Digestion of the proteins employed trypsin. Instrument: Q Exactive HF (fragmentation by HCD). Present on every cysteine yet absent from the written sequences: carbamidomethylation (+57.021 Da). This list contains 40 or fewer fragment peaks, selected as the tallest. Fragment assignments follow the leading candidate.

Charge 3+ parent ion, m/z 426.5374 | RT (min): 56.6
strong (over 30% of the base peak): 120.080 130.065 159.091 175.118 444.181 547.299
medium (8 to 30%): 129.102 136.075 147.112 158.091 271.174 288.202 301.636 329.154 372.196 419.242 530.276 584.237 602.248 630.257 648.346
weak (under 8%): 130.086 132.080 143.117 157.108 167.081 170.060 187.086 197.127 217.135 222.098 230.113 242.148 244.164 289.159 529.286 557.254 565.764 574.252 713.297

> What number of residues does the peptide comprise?
Residues: 10.

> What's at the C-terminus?
The residue is arginine (R).

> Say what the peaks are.
175.118 → y1
288.202 → y2
419.242 → y3
547.299 → y4
648.346 → y5
329.154 → b3
444.181 → b4
630.257 → b5
157.108 → y1-18
158.091 → y1-17
271.174 → y2-17
529.286 → y4-18
530.276 → y4-17
713.297 → b6-18
230.113 → internal-TQ
159.091 → immonium W

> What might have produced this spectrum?
#1 RGDDWTQMLR (high, 99%)

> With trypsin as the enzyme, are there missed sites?
1 skipped, after R1.

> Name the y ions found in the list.
y1, y2, y3, y4 and y5.

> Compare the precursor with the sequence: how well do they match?
The calculated m/z equals 426.5400; accordingly, the error equals -6.2 ppm.

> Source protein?
Threonine synthase-like 2 (Thnsl2, Q80W22), residues 455 to 464.